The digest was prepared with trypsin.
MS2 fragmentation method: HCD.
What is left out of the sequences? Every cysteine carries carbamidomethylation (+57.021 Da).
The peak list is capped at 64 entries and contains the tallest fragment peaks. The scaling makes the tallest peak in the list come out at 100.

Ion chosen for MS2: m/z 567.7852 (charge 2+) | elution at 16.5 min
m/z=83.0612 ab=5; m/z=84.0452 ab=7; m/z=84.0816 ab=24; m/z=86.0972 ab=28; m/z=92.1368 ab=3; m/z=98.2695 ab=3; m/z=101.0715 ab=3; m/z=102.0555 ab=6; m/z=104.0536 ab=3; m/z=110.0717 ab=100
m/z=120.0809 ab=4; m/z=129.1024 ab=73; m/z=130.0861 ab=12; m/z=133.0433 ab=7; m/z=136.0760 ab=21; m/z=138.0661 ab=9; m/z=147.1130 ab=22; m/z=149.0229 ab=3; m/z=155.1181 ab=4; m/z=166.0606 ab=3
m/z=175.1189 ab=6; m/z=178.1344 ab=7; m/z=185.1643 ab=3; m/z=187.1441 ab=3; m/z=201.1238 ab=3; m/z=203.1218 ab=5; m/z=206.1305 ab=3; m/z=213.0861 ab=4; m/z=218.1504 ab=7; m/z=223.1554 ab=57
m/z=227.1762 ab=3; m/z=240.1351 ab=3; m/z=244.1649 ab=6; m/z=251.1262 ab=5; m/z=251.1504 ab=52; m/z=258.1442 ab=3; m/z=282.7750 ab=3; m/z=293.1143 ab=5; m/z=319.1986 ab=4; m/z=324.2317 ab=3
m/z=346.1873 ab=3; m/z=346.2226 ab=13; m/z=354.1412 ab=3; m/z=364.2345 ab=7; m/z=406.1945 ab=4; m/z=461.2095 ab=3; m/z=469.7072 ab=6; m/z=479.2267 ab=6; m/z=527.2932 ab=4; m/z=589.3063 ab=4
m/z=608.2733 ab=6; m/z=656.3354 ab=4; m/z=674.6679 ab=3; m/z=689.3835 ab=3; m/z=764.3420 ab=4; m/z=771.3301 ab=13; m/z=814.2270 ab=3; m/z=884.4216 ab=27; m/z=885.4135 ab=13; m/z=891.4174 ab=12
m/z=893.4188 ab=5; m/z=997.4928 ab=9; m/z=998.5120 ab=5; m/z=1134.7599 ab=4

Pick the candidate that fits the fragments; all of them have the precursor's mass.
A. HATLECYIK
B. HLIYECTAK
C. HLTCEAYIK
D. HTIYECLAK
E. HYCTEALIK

B, which is HLIYECTAK. Matched b and y ions: 2 for A, 12 for B, 4 for C, 3 for D and 2 for E.

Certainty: 99%
Peak labels:
84.05  Imm-E-H2O
84.08  Imm-K-NH3
86.10  Imm-L/I
102.06  Imm-E
110.07  Imm-H
129.10  y1-H2O
130.09  y1-NH3
133.04  Imm-C(cam)
136.08  Imm-Y
147.11  y1
201.12  y2-NH3
218.15  y2
223.16  a2
227.18  internal-LI
251.15  b2
293.11  internal-YE
319.20  y3
346.22  b3-H2O
364.23  b3
406.19  internal-IYE
461.21  y4-H2O
479.23  y4
527.29  b4
608.27  y5
656.34  b5
771.33  y6
884.42  y7
997.49  y8